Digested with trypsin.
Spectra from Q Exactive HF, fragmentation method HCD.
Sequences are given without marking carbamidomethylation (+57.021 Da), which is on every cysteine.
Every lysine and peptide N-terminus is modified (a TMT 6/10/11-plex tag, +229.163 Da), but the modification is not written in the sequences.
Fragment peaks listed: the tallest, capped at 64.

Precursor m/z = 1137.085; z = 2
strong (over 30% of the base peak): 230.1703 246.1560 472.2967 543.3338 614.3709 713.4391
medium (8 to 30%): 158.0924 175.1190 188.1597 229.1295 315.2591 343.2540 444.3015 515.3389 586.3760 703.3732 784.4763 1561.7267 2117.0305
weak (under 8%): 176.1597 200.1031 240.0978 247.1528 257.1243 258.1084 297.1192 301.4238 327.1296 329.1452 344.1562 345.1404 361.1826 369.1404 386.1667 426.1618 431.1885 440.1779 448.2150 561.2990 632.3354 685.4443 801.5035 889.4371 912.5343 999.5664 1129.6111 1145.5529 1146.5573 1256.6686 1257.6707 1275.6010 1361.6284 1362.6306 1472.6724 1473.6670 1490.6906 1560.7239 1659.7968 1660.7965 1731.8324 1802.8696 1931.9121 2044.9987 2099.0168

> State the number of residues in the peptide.
A total of 20 residues.

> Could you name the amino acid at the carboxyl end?
Arginine [R].

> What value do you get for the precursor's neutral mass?
Result 2272.155 Da; calc: (m/z − 1.00728) × 2.

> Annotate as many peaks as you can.
y1 (175.1190); y2 (246.1560); y3 (361.1826); y4 (448.2150); y5 (561.2990); y6 (632.3354); y7 (703.3732); y9 (889.4371); y11 (1145.5529); y13 (1361.6284); y15 (1560.7239); y16 (1659.7968); b1 (343.2540); b2 (472.2967); b3 (543.3338); b4 (614.3709); b5 (713.4391); b6 (784.4763); b7 (912.5343); b8 (999.5664); b10 (1256.6686); y1-NH3 (158.0924); y2-NH3 (229.1295); y3-NH3 (344.1562); y4-NH3 (431.1885); y14-NH3 (1472.6724); a1 (315.2591); a2 (444.3015); a3 (515.3389); a4 (586.3760); a5 (685.4443); internal AQ (200.1031); internal EQ-H2O (240.0978); internal QQ (257.1243); internal EQ (258.1084); internal QSE-H2O (327.1296); internal GEAA (329.1452); internal QSE (345.1404); internal EQQ (386.1667); cleaved tag (230.1703); y11 isotope (1146.5573); b10 isotope (1257.6707); y13 isotope (1362.6306); y14-NH3 isotope (1473.6670)

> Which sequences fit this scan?
LEAAVAQSEQQGEAALSDAR (prob. 0.99)

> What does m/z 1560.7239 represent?
You are looking at y15 at m/z 1560.7239, which corresponds to the last 15 residues (AQSEQQGEAALSDAR), charge 1+.

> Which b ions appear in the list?
b1, b2, b3, b4, b5, b6, b7, b8 and b10.

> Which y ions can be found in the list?
y1, y2, y3, y4, y5, y6, y7, y9, y11, y13, y15 and y16.

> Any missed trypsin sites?
Zero.